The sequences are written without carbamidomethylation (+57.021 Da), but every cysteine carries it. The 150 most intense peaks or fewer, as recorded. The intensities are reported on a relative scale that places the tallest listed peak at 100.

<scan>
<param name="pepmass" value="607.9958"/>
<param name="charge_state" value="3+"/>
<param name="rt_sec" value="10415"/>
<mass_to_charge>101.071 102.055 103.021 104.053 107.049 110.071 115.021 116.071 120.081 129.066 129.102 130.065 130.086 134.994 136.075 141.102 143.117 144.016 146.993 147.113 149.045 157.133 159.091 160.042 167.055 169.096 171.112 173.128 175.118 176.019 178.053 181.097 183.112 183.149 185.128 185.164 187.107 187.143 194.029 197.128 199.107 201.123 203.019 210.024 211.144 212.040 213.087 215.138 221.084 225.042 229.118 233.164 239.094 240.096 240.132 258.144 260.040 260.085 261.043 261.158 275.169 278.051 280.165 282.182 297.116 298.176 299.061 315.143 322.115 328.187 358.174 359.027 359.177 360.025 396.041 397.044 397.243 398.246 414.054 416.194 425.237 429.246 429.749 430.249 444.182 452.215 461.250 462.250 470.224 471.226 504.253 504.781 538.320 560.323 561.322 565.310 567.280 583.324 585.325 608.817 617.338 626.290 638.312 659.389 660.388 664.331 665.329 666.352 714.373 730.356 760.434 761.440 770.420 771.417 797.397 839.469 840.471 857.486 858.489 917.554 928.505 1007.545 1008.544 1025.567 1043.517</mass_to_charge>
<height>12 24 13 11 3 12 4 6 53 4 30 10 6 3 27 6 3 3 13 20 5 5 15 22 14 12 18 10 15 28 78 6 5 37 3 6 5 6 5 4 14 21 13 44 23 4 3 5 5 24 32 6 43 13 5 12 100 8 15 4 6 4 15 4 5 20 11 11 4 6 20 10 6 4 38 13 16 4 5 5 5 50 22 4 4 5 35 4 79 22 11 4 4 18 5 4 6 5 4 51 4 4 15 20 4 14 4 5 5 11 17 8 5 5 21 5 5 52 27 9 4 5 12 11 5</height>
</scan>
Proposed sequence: LDVPISGDPAPTVVWQK
Assignment confidence: 0.99
Other contenders: none close
Mods: none
Error: -0.9 ppm
Backbone bonds with an ion: 13 of 16
Protein match: Myosin-binding protein C, cardiac-type (Mybpc3, O70468)
Residues: 665-681
Organism: Mus musculus
Neutral mass: 1820.966 Da
Annotated peaks: 147.113 [y1] | 275.169 [y2] | 461.250 [y3] | 560.323 [y4] | 659.389 [y5] | 760.434 [y6] | 857.486 [y7] | 429.246 [y7(2+)] | 928.505 [y8] | 1025.567 [y9] | 229.118 [b2] | 328.187 [b3] | 425.237 [b4] | 538.320 [b5] | 797.397 [b8] | 129.102 [y1-18] | 130.086 [y1-17] | 258.144 [y2-17] | 839.469 [y7-18] | 1007.545 [y9-18] | 1008.544 [y9-17] | 504.781 [y9-17(2+)] | 201.123 [a2] | 397.243 [a4] | 260.085 [SGD internal] | 280.165 [PIS-18 internal] | 298.176 [PIS internal] | 470.224 [PISGD internal] | 567.280 [PISGDP internal] | 583.324 [PTVVW internal] | 101.071 [Q immonium] | 159.091 [W immonium] | 398.246 [a4 iso1] | 429.749 [y7(2+) iso1] | 430.249 [y7(2+) iso2] | 462.250 [y3 iso1] | 471.226 [PISGD internal iso1] | 561.322 [y4 iso1] | 660.388 [y5 iso1] | 761.440 [y6 iso1] | 840.471 [y7-18 iso1] | 858.489 [y7 iso1]

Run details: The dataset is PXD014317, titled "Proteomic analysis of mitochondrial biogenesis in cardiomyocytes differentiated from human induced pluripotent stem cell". Species listed for the study: Homo sapiens and Mus musculus. The sample: material: heart; time: adult (90 days); extract: mitochondria-enriched protein extract. The sample was digested using trypsin. Note that the instrument was Q Exactive.